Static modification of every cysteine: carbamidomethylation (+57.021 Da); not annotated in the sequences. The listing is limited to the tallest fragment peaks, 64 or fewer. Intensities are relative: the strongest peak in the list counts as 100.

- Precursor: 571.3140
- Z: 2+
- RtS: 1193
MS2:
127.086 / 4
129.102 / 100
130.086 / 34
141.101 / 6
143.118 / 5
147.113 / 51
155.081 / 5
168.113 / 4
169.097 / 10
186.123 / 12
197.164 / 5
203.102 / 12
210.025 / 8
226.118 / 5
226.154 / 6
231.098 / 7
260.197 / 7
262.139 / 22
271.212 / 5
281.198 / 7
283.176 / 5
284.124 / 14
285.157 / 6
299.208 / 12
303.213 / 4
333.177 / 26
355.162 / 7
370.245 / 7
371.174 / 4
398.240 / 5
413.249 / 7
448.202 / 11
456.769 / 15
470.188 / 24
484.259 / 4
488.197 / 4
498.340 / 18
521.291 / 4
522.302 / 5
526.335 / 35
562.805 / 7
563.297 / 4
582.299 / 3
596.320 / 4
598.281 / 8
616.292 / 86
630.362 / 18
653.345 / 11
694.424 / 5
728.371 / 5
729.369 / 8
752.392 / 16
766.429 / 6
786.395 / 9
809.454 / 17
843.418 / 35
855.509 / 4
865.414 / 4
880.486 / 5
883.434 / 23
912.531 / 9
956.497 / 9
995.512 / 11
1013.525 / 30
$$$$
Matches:
- KGIGGIPADADK, probability 0.99
PTMs: none; Molecular formula: C49H84N14O17; Monoisotopic mass: 1140.6139 Da; Error: -0.4 ppm; Share of listed intensity explained: 73%; Backbone bonds with an ion: 10 of 11; Observed mass: 1140.613 Da
What each peak is:
* 129.102 = y1-H2O
* 130.086 = y1-NH3
* 147.113 = y1
* 168.113 = b2-H2O
* 169.097 = b2-NH3
* 186.123 = b2
* 262.139 = y2
* 271.212 = a3
* 281.198 = b3-H2O
* 284.124 = internal PAD
* 285.157 = internal GIGG
* 299.208 = b3
* 333.177 = y3
* 355.162 = internal PADA
* 413.249 = b5
* 448.202 = y4
* 470.188 = internal PADAD
* 498.340 = a6
* 526.335 = b6
* 562.805 = precursor-NH3(2+)
* 598.281 = y6-H2O
* 616.292 = y6
* 694.424 = b8
* 729.369 = y7
* 786.395 = y8
* 809.454 = b9
* 843.418 = y9
* 880.486 = b10
* 956.497 = y10
* 995.512 = b11
* 1013.525 = y11

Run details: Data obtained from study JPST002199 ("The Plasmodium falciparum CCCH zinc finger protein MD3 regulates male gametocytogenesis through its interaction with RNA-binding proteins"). Recorded for this sample: organism: Plasmodium falciparum. Digestion of the proteins employed trypsin. Precursors were fragmented using HCD.